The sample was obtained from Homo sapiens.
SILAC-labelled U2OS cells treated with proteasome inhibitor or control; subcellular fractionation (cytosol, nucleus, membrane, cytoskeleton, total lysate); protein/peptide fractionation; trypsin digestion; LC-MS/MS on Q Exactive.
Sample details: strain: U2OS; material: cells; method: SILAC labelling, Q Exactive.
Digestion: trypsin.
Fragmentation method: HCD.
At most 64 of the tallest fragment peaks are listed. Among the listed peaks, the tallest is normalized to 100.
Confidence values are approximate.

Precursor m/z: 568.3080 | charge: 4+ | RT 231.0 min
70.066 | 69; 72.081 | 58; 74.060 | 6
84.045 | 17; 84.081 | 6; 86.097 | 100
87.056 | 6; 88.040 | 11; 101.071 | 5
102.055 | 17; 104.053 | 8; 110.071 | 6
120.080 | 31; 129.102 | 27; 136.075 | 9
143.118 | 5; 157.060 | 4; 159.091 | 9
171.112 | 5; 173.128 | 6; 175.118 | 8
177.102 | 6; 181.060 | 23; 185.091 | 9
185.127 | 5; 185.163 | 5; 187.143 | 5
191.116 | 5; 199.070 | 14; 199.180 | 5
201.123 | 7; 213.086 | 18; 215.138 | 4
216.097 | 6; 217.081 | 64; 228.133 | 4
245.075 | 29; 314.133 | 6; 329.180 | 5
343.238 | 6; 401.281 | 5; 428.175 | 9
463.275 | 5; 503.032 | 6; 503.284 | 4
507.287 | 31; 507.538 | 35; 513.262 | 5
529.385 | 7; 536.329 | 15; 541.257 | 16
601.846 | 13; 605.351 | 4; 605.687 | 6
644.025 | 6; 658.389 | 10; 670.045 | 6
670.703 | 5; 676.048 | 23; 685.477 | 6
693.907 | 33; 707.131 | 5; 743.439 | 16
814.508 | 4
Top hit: DEPDTNLVALMKEEGVKLLR
How sure: 99%
Elemental formula: C98H168N26O33S; Calculated mass: 2269.1988 Da; Backbone bonds with an ion: 12 of 19; Neutral mass: 2269.203 Da
Matched peaks: y1+ +R (175.118), y3+ +LL (401.281), y4+ +K (529.385), y6+ +GV (685.477), y6++ (343.238), y7+ +E (814.508), y9++ +KE (536.329), y10++ +M (601.846), y11++ +L (658.389), y12++ +A (693.907), y13++ +V (743.439), y16+++ +TNL (605.351), y18+++ +PD (676.048), y18++++ (507.287), b2+ +DE (245.075), y8-H2O++ (463.275), a1+ (88.040), a2+ (217.081), a3+ (314.133), internal VA-CO (143.118), internal VA (171.112), internal PD-CO (185.091), internal AL (185.127), internal PD (213.086), internal TN (216.097), internal NL (228.133), internal TNL (329.180), internal PDTN (428.175), internal PDTNL (541.257), imm(P) (70.066), imm(V) (72.081), imm(T) (74.060), imm(E-H2O) (84.045), imm(K-NH3) (84.081), imm(L/I) (86.097), imm(N) (87.056), imm(E) (102.055), imm(M) (104.053), y18++++ M+1 (507.538), y16+++ M+1 (605.687)